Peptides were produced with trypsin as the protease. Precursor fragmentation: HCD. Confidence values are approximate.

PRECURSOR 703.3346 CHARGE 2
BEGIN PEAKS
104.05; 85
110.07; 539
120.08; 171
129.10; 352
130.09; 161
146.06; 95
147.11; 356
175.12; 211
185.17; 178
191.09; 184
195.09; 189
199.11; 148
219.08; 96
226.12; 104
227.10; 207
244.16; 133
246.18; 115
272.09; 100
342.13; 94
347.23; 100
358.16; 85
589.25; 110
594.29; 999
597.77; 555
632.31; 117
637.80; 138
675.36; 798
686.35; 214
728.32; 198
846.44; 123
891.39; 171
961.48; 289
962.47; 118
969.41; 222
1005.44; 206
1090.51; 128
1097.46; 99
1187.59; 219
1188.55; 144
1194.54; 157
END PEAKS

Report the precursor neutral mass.
Multiplying (m/z − 1.00728) by 2 gives a neutral mass of 1404.655 Da.

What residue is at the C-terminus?
Lysine, K.

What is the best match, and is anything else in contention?
MSPEDAEEELKK (90%)

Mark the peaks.
104.05 -> imm M | 129.10 -> y1-H2O | 130.09 -> y1-NH3 | 147.11 -> y1 | 191.09 -> a2 | 219.08 -> b2 | 342.13 -> int. PED | 594.29 -> y10++ | 637.80 -> y11++ | 846.44 -> y7 | 961.48 -> y8 | 1090.51 -> y9 | 1187.59 -> y10

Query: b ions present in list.
b2.